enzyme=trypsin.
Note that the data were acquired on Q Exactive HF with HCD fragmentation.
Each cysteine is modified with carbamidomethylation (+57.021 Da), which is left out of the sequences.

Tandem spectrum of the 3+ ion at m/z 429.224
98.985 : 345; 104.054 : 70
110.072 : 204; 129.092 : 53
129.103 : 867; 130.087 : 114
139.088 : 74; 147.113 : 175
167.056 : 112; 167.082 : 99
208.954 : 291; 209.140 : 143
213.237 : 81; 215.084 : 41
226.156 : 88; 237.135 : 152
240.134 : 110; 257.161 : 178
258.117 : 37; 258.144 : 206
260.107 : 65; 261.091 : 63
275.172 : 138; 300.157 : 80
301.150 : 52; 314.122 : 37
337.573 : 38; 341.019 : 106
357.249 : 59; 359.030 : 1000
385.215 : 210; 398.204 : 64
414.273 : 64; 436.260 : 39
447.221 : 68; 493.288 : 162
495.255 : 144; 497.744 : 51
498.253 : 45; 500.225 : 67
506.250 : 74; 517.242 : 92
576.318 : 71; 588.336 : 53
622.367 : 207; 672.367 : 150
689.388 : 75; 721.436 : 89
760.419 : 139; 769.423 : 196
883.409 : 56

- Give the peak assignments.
  immonium M = 104.054, y1-H2O = 129.103, y1-NH3 = 130.087, y1 = 147.113, b3-NH3 = 240.134, b3 = 257.161, y2-NH3 = 258.144, int. GAM = 260.107, y2 = 275.172, int. KGN[+0.9840] = 301.150, y7²⁺ = 385.215, int. PKGN[+0.9840] = 398.204, y4 = 447.221, int. PPKGN[+0.9840] = 495.255, b10-NH3²⁺ = 497.744, b10²⁺ = 506.250, b5 = 517.242, y6 = 672.367, y7 = 769.423

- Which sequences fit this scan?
  KGAMEPPKGN[+0.9840]QK
Confidence: firm

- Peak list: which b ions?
  b3, b5 and b10.

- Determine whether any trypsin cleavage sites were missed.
  The chain stayed uncut after K1 and K8, which makes 2.

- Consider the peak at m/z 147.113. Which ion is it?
  It is y1 at m/z 147.113: the last residue (K), charge 1+.

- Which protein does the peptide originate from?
  Myomesin-1 (Myom1, Q62234), residues 1654 to 1665.